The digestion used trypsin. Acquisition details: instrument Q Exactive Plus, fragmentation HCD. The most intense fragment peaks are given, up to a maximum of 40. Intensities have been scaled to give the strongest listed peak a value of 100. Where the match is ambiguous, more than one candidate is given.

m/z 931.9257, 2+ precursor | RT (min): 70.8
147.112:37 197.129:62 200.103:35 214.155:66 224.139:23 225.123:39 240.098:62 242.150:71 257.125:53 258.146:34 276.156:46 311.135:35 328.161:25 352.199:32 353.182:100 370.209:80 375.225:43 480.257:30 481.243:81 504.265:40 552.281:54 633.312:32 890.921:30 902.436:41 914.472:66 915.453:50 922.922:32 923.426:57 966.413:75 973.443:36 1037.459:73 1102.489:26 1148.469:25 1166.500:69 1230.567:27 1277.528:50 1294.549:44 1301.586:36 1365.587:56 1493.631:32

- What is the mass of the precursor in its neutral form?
  1861.837 Da, from (m/z − 1.00728) × 2.

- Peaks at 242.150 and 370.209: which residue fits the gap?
  They sit 128.059 apart, and that matches glutamine (Q) (residue mass 128.059).

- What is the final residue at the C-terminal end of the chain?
  Residue: lysine (K).

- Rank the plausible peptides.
  QLQQAQEAGM[+15.9949]EEEVEK, probability 99%

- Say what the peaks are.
  147.112 y1 | 200.103 QA internal | 214.155 a2 | 224.139 b2-H2O | 225.123 b2-NH3 | 242.150 b2 | 257.125 QQ internal | 258.146 y2-H2O | 276.156 y2 | 328.161 QQA internal | 352.199 b3-H2O | 353.182 b3-NH3 | 370.209 b3 | 375.225 y3 | 480.257 b4-H2O | 481.243 b4-NH3 | 504.265 y4 | 552.281 b5-NH3 | 633.312 y5 | 922.922 prec-H2O++ | 923.426 prec-NH3++ | 966.413 y8 | 973.443 y9-CH4SO | 1037.459 y9 | 1102.489 y10-CH4SO | 1148.469 y10-H2O | 1166.500 y10 | 1277.528 y11-NH3 | 1294.549 y11 | 1301.586 y12-CH4SO | 1365.587 y12 | 1493.631 y13

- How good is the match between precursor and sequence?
  Taking 931.9255 as the calculated m/z, the error equals +0.3 ppm.

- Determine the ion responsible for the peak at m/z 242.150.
  The peak at m/z 242.150 comes from b2, that is, the first 2 residues (QL), charge 1+.

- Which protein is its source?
  Flap endonuclease 1 (Fen1, P39749), residues 108 to 123.

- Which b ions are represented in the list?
  b2 and b3.